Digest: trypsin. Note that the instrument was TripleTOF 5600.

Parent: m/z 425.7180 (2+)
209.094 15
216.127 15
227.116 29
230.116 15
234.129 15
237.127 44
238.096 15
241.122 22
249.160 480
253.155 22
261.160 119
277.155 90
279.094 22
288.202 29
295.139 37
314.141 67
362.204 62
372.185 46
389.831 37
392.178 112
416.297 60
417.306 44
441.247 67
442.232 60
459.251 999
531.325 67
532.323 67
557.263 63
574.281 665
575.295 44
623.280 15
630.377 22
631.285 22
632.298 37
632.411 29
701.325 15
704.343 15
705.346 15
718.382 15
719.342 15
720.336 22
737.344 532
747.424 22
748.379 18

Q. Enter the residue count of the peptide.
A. Residue count: 7.

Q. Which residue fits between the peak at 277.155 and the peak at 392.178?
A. The peaks are 115.023 apart, matching aspartate (D) with residue mass 115.027.

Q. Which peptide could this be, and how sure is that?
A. IYDPTNK [99%]

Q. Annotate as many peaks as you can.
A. 459.251 is y4 | 574.281 is y5 | 737.344 is y6 | 249.160 is a2 | 261.160 is y2 | 392.178 is b3 | 277.155 is b2 | 441.247 is y4-H2O | 557.263 is y5-NH3 | 362.204 is y3 | 442.232 is y4-NH3 | 719.342 is y6-H2O

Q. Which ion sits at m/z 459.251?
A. The signal at m/z 459.251 is annotated y4: the last 4 residues (PTNK), charge 1+.

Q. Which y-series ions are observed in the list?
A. y2, y3, y4, y5 and y6.

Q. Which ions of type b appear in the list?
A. b2 and b3.